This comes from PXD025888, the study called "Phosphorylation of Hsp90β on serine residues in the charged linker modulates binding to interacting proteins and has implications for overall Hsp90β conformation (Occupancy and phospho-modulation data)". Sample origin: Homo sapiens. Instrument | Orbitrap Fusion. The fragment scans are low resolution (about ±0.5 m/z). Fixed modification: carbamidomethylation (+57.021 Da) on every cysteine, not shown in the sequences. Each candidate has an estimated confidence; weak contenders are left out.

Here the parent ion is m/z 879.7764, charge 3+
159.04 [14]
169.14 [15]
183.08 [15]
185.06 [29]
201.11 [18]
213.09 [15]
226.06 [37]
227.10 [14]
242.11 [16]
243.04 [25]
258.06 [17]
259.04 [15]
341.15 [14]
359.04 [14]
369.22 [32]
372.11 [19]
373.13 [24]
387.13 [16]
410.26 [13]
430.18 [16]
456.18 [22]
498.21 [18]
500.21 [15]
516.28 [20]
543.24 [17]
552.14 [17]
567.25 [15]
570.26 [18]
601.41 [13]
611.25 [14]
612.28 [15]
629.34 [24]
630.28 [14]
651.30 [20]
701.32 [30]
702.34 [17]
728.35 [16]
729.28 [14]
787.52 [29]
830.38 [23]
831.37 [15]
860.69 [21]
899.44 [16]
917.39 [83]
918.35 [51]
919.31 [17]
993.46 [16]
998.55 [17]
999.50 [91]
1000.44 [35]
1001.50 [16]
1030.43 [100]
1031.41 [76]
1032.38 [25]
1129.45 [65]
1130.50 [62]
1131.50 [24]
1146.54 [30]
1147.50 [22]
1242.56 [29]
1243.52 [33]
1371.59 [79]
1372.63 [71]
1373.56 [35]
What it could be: unassigned